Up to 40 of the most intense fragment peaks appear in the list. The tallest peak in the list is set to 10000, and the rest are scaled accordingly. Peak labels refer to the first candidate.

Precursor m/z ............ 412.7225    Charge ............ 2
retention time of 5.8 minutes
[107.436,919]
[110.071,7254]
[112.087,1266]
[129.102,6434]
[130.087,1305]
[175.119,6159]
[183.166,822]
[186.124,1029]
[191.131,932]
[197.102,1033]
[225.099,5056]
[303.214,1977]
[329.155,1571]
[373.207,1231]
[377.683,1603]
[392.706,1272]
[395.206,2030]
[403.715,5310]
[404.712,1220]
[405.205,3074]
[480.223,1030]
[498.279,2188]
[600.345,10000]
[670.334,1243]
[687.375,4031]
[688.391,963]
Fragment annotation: 600.35 y5 | 110.07 imm H | 175.12 y1 | 403.72 prec-H2O 2+ | 225.10 b2 | 687.38 y6 | 303.21 y2 | 112.09 imm R-NH3 | 197.10 a2
Candidate peptides: {"HSPAEKR": "95%"}
Molecular formula: C34H57N13O11
Monoisotopic mass: 823.4300 Da
Precursor mass error: +0.5 ppm
Explained intensity: 59%
Cleavages seen: 4 of 6
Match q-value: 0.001
From protein: Sulfatase (Amuc_0565, B2UPC5)
Residues: 532-538
Protein's organism: Akkermansia muciniphila

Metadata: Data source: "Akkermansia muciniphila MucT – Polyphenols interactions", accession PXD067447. The analysed material came from Akkermansia muciniphila ATCC BAA-835. The digestion used trypsin. Tandem mass spectra were obtained on Orbitrap Exploris 480 by means of HCD fragmentation.